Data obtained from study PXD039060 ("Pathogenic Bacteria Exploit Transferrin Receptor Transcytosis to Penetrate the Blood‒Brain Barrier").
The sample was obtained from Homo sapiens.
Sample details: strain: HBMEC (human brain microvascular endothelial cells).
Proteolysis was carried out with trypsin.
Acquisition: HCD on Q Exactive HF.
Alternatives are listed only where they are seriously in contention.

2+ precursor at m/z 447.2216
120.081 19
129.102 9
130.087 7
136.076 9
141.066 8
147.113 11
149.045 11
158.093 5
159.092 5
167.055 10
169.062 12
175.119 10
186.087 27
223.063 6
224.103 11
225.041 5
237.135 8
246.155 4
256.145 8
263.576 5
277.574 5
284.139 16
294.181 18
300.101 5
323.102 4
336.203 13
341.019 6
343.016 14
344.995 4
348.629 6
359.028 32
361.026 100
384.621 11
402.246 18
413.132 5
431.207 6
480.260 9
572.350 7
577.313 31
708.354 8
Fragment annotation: y1 +K at 147.113; y2 +F at 294.181; y3 +W at 480.260; y4 +P at 577.313; y5 +M at 708.354; b2 +AN at 186.087; y1-H2O at 129.102; y1-NH3 at 130.087; b2-NH3 at 169.062; b3-NH3 at 300.101; a2 at 158.093; internal PWF at 431.207; immonium F at 120.081; immonium W at 159.092
Best match: ANMPWFK
Match probability: 0.99
Modified residues: none
Calculated monoisotopic mass: 892.4265 Da
Cleavages seen: 5 of 6
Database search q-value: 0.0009
Order not fixed by the main ion series: A1-N2